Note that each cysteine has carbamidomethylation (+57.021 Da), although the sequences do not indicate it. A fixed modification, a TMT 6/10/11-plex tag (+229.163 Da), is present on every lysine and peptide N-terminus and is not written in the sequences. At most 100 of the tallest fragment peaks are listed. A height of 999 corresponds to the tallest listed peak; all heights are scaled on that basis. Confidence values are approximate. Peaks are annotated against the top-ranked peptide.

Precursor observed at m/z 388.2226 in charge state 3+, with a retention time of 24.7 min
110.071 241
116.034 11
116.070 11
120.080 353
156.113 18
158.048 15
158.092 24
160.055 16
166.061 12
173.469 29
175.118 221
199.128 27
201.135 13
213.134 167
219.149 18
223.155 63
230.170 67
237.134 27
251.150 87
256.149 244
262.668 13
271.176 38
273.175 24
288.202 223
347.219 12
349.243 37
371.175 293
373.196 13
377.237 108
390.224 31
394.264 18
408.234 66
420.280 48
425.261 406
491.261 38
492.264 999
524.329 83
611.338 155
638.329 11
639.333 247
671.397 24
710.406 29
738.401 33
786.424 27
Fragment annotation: 175.118 -> y(1) +R, 288.202 -> y(2) +L, 425.261 -> y(3) +H, 213.134 -> y(3)^2+, 524.329 -> y(4) +V, 262.668 -> y(4)^2+, 671.397 -> y(5) +F, 786.424 -> y(6) +D, 377.237 -> b(1) +F, 492.264 -> b(2) +D, 639.333 -> b(3) +F, 738.401 -> b(4) +V, 158.092 -> y(1)-NH3, 271.176 -> y(2)-NH3, 408.234 -> y(3)-NH3, 349.243 -> a(1), 611.338 -> a(3), 710.406 -> a(4), 223.155 -> HL-CO internal, 237.134 -> VH internal, 251.150 -> HL internal, 110.071 -> Imm-H, 120.080 -> Imm-F, 230.170 -> whole tag
Candidates, best first:
- FDFVHLR (good, 90%)
- FDFVHIR (speculative, 10%)
Calculated monoisotopic mass: 1161.6498 Da | Intensity explained: 81% | Backbone bonds with an ion: 6 of 6 | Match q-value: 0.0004 | Observed mass: 1161.646 Da | Residues the ladder does not order: none

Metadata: The origin of the sample is Thermochaetoides thermophila. Recorded for this sample: strain: CGMCC 3.17990; material: mycelium; medium: CCM medium; time: 3 days growth; temperature: 30, 50 and 55 °C mixed in one TMT set; fraction: 2. enzyme=trypsin. MS instrument: Q Exactive Plus | fragmentation: HCD.